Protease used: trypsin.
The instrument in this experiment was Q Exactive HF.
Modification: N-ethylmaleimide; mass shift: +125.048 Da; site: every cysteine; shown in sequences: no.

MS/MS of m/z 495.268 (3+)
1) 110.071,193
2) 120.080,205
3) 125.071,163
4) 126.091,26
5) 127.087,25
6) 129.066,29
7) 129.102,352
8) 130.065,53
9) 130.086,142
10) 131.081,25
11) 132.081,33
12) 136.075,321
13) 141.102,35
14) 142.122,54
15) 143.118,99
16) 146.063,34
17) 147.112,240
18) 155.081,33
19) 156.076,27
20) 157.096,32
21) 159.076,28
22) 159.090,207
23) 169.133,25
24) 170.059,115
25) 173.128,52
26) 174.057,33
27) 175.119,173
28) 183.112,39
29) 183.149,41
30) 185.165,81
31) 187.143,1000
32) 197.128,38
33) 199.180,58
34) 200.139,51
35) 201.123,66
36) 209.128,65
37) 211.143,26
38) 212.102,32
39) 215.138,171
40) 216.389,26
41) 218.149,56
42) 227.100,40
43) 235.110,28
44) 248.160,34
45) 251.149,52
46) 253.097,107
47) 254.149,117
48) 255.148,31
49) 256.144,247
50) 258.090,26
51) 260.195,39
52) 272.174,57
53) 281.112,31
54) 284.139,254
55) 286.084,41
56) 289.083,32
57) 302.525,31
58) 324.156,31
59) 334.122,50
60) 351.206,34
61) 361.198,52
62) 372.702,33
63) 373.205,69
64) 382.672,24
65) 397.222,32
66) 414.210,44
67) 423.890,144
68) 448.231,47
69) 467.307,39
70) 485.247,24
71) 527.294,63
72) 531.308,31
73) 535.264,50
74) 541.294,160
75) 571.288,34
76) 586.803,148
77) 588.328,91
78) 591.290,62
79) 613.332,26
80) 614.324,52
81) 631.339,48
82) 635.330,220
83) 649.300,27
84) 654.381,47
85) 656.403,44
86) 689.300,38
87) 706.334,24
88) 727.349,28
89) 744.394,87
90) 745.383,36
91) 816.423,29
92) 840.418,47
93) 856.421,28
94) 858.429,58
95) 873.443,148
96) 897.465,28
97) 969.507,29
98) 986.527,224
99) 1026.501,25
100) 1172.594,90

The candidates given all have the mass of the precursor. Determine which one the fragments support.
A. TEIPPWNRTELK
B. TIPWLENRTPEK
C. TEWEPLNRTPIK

B, namely TIPWLENRTPEK.

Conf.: firm
Identified fragments:
147.11,y1
373.21,y3
744.39,y6
372.70,y6^2+
873.44,y7
986.53,y8
1172.59,y9
586.80,y9^2+
635.33,y10^2+
423.89,y10^3+
215.14,b2
129.10,y1-H2O
130.09,y1-NH3
613.33,y5-NH3
856.42,y7-NH3
969.51,y8-NH3
485.25,y8-NH3^2+
197.13,b2-H2O
187.14,a2
397.22,internal IPW
159.09,immonium W